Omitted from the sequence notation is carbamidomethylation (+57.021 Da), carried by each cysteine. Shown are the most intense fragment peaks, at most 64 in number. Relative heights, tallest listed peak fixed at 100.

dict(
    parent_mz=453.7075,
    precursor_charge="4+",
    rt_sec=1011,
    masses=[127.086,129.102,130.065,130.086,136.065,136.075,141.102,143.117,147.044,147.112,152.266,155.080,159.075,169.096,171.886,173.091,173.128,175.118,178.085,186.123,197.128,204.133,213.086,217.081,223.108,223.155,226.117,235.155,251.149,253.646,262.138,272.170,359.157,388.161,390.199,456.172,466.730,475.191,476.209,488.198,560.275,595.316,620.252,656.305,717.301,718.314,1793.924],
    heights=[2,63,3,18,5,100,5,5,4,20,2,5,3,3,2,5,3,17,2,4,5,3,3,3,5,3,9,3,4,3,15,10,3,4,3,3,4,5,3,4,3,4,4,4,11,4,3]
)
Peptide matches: {"YSSYHIKTDPDQDDK": "probable"}
Modified residues: none
Calculated monoisotopic mass: 1810.8010 Da
Mass error: -0.0 ppm
Explained intensity: 69%
Bond coverage: 6 of 14
Order not shown by the fragments: Y1-Y4, H5-D9, D11-Q12
Fragment annotation:
| m/z | ion |
|---|---|
| 147.112 | y1 |
| 262.138 | y2 |
| 620.252 | y5 |
| 717.301 | y6 |
| 359.157 | y6^2+ |
| 656.305 | y11^2+ |
| 718.314 | b12^2+ |
| 129.102 | y1-18 |
| 130.086 | y1-17 |
| 488.198 | y4-17 |
| 223.108 | a2 |
| 213.086 | int(DP) |
| 217.081 | int(TD) |
| 223.155 | int(HI-28) |
| 251.149 | int(HI) |
| 388.161 | int(SYH) |
| 456.172 | int(DPDQ) |
| 475.191 | int(SSYH) |
| 136.075 | Y immonium |

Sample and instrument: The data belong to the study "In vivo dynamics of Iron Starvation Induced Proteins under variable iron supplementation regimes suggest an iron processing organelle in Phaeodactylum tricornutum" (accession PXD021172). organism=Phaeodactylum tricornutum. The protein sample was treated with trypsin for digestion. The spectra were recorded on Q Exactive Plus.